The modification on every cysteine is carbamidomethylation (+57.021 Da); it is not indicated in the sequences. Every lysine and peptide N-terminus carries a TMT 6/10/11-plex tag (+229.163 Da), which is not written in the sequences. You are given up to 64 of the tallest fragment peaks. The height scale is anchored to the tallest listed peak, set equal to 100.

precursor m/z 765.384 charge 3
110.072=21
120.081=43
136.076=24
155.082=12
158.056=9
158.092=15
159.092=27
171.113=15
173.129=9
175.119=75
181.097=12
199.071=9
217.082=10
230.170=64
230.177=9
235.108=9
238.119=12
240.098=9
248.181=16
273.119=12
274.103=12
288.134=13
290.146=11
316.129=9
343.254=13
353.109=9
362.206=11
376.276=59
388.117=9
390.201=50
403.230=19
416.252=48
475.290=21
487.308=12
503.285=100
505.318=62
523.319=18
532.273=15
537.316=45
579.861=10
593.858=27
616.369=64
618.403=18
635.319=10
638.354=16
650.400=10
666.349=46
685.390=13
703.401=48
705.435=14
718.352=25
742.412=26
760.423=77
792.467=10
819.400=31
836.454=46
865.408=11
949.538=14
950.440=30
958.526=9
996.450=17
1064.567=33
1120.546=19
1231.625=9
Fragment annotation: 175.119 -> y1, 290.146 -> y2, 403.230 -> y3, 532.273 -> y4, 718.352 -> y5, 819.400 -> y6, 950.440 -> y7, 1120.546 -> y9, 390.201 -> b1, 503.285 -> b2, 616.369 -> b3, 703.401 -> b4, 760.423 -> b5, 958.526 -> b7, 1231.625 -> b10, 158.092 -> y1-NH3, 273.119 -> y2-NH3, 685.390 -> b4-H2O, 742.412 -> b5-H2O, 362.206 -> a1, 475.290 -> a2, 155.082 -> int(GP), 171.113 -> int(GL), 199.071 -> int(SE-H2O), 217.082 -> int(SE), 274.103 -> int(SEG), 288.134 -> int(TW), 316.129 -> int(WE), 159.092 -> imm(W), 230.170 -> cleaved tag
Plausible peptides:
  CLLSGPTSEGLMTWELDR 0.99
Modified residues: only the fixed ones | Molecular formula: C96[13C]4H161N24[15N]O32S2 | Explained intensity: 54% | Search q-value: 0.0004 | Taxon: Homo sapiens | Precursor neutral mass: 2293.130 Da | Order not shown by the fragments: P6-T7, S8-E9

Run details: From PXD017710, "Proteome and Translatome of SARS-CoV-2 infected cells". Sample organism: Homo sapiens. Enzyme: trypsin. Instrument and fragmentation method: Q Exactive HF, HCD.